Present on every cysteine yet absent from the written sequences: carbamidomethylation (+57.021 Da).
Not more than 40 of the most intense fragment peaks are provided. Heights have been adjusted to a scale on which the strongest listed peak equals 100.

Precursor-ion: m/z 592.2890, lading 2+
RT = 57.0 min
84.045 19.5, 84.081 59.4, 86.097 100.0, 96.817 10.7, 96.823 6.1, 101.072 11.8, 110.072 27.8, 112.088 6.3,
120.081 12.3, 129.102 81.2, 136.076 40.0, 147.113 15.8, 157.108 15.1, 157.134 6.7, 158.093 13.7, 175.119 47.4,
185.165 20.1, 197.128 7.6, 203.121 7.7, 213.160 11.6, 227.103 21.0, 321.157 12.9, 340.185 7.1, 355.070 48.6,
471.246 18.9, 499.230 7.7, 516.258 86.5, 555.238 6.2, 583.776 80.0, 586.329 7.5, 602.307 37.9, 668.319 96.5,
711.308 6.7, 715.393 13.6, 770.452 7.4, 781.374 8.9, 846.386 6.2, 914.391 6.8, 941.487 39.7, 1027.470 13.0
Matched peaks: 86.097 is imm. L/I | 112.088 is imm. R-NH3 | 136.076 is imm. Y | 157.108 is y1-H2O | 158.093 is y1-NH3 | 175.119 is y1 | 321.157 is y2-NH3 | 499.230 is b4-NH3 | 516.258 is b4 | 555.238 is y4 | 583.776 is p-NH3^2+ | 668.319 is y5 | 846.386 is b7 | 914.391 is y7 | 1027.470 is y8
Ranked matches:
* RLMDLGCYR, probability 0.99
Error: -0.3 ppm; From protein: Small ribosomal subunit protein uS13 (rpsM, P0A7T1); Position in protein: 79-87; Protein's organism: Escherichia coli; Measured neutral mass: 1182.563 Da

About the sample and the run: Source organism: Escherichia coli. The sample: strain: K-12; material: cell pellet; medium: M9 minimal medium with glucose. The digestion used trypsin. Instrument: Q Exactive Plus, HCD.